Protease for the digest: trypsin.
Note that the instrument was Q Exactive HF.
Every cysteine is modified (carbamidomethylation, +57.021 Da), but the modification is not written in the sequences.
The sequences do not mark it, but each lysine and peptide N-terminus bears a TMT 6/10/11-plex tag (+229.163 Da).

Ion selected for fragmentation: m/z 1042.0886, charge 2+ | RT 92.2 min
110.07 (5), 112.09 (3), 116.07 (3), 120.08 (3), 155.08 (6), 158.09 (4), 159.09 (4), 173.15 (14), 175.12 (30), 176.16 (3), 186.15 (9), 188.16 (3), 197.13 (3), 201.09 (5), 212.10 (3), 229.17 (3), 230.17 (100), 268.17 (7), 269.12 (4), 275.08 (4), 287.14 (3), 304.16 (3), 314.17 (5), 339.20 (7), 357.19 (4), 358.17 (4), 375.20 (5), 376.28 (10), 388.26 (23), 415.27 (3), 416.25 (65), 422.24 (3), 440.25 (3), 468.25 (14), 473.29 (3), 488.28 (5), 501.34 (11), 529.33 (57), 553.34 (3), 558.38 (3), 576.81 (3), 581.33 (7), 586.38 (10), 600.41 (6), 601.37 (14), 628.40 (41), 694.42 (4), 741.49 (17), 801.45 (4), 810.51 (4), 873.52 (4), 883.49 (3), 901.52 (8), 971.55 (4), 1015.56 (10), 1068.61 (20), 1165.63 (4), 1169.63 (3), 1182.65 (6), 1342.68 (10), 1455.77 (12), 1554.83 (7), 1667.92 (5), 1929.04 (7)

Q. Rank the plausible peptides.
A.
  WLVLCNPGLAEIIAER: 99%

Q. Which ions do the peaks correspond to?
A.
* 112.09 = Imm-R-NH3
* 155.08 = PG internal
* 158.09 = y1-NH3
* 159.09 = Imm-W
* 175.12 = y1
* 201.09 = AE internal
* 212.10 = NP internal
* 230.17 = tag ion
* 268.17 = PGL internal
* 269.12 = NPG internal
* 275.08 = CN internal
* 287.14 = y2-NH3
* 304.16 = y2
* 314.17 = LAE internal
* 339.20 = PGLA internal
* 357.19 = y3-H2O
* 358.17 = y3-NH3
* 375.20 = y3
* 388.26 = a1
* 416.25 = b1
* 468.25 = PGLAE internal
* 488.28 = y4
* 501.34 = a2
* 529.33 = b2
* 581.33 = PGLAEI internal
* 600.41 = a3
* 601.37 = y5
* 628.40 = b3
* 741.49 = b4
* 801.45 = y7
* 873.52 = a5
* 901.52 = b5
* 971.55 = y9
* 1015.56 = b6
* 1068.61 = y10
* 1165.63 = y11-NH3
* 1169.63 = b8
* 1182.65 = y11
* 1342.68 = y12
* 1455.77 = y13
* 1554.83 = y14
* 1667.92 = y15

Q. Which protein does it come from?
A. Glycogen phosphorylase, muscle form (PYGM, P00489, Oryctolagus cuniculus), residues 492 to 507.

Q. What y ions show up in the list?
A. y1, y2, y3, y4, y5, y7, y9, y10, y11, y12, y13, y14 and y15.